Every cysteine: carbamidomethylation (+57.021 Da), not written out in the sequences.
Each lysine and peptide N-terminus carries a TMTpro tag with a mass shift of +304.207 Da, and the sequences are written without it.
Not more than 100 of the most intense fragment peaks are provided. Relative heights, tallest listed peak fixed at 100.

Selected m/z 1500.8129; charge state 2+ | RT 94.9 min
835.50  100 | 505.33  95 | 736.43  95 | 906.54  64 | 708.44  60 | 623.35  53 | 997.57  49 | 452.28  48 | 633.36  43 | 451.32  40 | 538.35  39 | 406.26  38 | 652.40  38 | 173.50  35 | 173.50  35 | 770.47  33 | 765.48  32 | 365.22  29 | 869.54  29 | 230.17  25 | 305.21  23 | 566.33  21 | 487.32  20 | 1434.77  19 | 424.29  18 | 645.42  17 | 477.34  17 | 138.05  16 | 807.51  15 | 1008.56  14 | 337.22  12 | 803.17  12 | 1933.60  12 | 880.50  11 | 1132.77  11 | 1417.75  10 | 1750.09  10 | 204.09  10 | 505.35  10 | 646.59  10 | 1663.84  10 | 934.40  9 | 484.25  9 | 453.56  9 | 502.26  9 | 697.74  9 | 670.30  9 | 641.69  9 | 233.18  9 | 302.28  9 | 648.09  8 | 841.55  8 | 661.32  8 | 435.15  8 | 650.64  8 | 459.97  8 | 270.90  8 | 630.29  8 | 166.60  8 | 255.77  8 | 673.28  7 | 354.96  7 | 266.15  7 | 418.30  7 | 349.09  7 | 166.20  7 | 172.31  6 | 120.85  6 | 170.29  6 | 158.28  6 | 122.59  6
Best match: FNGIVAPSTIFDPSELQDLNSK, 99%
Modifications: only the fixed ones | Theoretical neutral mass: 2999.6101 Da | Error: +0.4 ppm | Matched intensity: 47% | Bonds covered: 13 of 21 | Source protein: Organic cation/carnitine transporter 2 (Slc22a5, O70594) | Location: 303-324 | Measured neutral mass: 2999.611 Da
Peaks accounted for: 305.21 -> intact tag, 424.29 -> a1, 451.32 -> y1, 452.28 -> b1, 538.35 -> y2, 566.33 -> b2, 623.35 -> b3, 652.40 -> y3, 661.32 -> internal PSTIFD, 670.30 -> internal PSELQD, 708.44 -> a4, 736.43 -> b4, 765.48 -> y4, 807.51 -> a5, 835.50 -> b5, 880.50 -> y5, 906.54 -> b6, 1008.56 -> y6, 1417.75 -> y10-NH3, 1434.77 -> y10

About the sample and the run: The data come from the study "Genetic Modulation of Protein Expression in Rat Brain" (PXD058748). Sample source (organism): Rattus norvegicus. Recorded for this sample: material: whole brain. The digesting enzyme was trypsin. Instrument and fragmentation method: Orbitrap Fusion, HCD.